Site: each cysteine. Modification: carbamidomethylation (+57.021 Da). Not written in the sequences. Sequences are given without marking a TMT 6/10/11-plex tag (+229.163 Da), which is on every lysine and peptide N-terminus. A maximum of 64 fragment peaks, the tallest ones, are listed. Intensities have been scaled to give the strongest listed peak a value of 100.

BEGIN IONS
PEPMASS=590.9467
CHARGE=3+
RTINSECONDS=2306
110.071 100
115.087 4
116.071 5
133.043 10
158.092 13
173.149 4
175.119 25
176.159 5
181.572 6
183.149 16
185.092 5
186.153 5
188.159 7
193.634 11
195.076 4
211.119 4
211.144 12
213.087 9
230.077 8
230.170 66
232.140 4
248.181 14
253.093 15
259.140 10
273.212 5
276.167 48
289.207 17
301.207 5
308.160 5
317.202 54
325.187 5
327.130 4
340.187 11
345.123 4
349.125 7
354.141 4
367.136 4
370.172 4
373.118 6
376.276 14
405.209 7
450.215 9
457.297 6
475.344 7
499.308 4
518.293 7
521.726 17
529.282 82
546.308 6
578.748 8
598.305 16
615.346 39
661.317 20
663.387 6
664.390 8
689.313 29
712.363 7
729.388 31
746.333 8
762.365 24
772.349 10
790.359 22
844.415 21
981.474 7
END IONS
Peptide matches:
* SPDCTHDNPLETR: 0.99
Chemical formula: C69[13C]4H116N21[15N]O27S
Theoretical neutral mass: 1769.8206 Da
Mass error: -1.3 ppm
Backbone bonds with an ion: 11 of 12
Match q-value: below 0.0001
Protein match: Sodium/potassium-transporting ATPase subunit alpha-3 (Atp1a3, Q6PIC6)
Protein positions: 218-230
Protein's organism: Mus musculus
Interpreted peaks: Imm-H (110.071), Imm-C(cam) (133.043), y1-NH3 (158.092), y1 (175.119), int. PL-CO (183.149), int. PD-CO (185.092), int. PL (211.144), int. PD (213.087), int. DN (230.077), intact tag (230.170), int. HD (253.093), y2-NH3 (259.140), y2 (276.167), a1 (289.207), b1 (317.202), int. NPL (325.187), int. DNP (327.130), int. PLE (340.187), int. THD (354.141), int. HDN (367.136), int. PDC (373.118), y3 (405.209), y4 (518.293), b7++ (521.726), b3 (529.282), b8++ (578.748), y5 (615.346), a4 (661.317), b4 (689.313), y6-NH3 (712.363), y6 (729.388), a5 (762.365), b5-H2O (772.349), b5 (790.359), y7 (844.415), y8 (981.474)

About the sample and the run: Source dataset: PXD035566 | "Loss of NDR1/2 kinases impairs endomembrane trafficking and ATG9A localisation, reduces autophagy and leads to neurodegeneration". organism=Mus musculus. Sample conditions: strain: C57BL/6J background; material: hippocampus; time: postnatal day 20; extract: total proteome (phospho-enrichment flow-through), high-pH reversed-phase fraction; tmt mix: 5 control and 5 Ndr1/2 double knockout hippocampi; fraction: high-pH fraction 4. The peptides come from proteins digested with trypsin. For these measurements the instrument was Orbitrap Eclipse and fragmentation was done by HCD.